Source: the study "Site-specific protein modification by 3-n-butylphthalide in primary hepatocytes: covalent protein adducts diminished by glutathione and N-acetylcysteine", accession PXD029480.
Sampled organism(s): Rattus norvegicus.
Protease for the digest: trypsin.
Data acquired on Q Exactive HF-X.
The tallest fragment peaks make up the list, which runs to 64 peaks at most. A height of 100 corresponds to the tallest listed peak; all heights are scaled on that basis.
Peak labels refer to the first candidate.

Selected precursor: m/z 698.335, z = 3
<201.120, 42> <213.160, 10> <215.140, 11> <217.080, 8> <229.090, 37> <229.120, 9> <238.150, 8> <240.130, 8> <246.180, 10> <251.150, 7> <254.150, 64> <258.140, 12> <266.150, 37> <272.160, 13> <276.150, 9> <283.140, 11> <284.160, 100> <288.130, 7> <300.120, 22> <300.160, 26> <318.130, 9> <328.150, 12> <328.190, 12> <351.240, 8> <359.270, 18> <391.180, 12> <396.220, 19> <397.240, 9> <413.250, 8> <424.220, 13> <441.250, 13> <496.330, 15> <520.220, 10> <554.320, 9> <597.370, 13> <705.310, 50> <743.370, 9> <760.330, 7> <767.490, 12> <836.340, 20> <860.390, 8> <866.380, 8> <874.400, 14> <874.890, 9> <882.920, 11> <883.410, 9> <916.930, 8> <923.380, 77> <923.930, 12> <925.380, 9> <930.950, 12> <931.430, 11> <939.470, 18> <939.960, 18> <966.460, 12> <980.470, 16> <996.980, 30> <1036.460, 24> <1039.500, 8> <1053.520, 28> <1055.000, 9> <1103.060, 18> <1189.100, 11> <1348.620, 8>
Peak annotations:
mz,ion
276.150,y2 +EK
391.180,y3 +D
520.220,y4 +E
705.310,y6 +GQ
836.340,y7 +M
923.380,y8 +S
1036.460,y9 +I
883.410,y15++
229.090,b3 +GGN
441.250,b5 +VL
554.320,b6 +I
258.140,y2-H2O
874.400,y15-H2O++
874.890,y15-NH3++
923.930,y16-H2O++
424.220,b5-NH3
1039.500,b10-H2O
413.250,a5
318.130,int. TDT
What it could be:
- GGNVLITDTWISMGQEDEK - 0.99
Modified residues: none | Monoisotopic mass: 2091.9783 Da | Bonds covered: 11 of 18 | Organism: Rattus norvegicus | Observed mass: 2091.983 Da | Order not fixed by the main ion series: G1-N3, T7-W10, G14-Q15, E18-K19